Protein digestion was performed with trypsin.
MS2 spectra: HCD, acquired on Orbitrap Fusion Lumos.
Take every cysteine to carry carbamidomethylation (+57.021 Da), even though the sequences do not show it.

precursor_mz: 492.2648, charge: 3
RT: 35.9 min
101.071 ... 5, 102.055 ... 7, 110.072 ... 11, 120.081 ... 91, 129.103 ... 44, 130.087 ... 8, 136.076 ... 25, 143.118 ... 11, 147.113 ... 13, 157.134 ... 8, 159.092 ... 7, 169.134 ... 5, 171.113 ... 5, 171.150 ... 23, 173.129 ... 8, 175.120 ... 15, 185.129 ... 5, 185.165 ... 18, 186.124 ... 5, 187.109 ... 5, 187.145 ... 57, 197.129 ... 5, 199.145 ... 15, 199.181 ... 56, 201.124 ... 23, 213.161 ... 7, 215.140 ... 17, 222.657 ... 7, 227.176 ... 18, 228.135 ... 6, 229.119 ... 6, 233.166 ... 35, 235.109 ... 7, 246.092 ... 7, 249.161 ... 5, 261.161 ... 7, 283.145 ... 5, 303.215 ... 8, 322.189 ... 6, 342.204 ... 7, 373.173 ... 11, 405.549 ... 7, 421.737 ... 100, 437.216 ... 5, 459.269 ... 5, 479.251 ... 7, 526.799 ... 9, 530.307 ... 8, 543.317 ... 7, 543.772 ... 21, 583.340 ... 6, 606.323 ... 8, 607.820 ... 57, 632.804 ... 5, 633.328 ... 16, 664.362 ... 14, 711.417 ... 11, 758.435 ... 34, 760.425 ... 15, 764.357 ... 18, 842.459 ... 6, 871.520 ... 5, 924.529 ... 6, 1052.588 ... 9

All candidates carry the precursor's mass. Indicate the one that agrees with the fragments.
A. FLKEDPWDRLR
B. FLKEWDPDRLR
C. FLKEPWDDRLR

Option A. Matching the b and y ions to the spectrum gives 10 for A, 7 for B and 7 for C.

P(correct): 0.99
Interpreted peaks:
| m/z | ion |
|---|---|
| 421.74 | y6^2+ |
| 120.08 | immonium F |
| 607.82 | y9^2+ |
| 233.17 | a2 |
| 543.77 | y8^2+ |
| 633.33 | b5 |
| 175.12 | y1 |
| 664.36 | y10^2+ |
| 373.17 | internal-KED |
| 159.09 | immonium W |
| 479.25 | y7^2+ |
| 261.16 | b2 |
| 405.55 | y9^3+ |
| 222.66 | y3^2+ |
| 102.06 | immonium E |
| 842.46 | y6 |
| 186.12 | b3-18^2+ |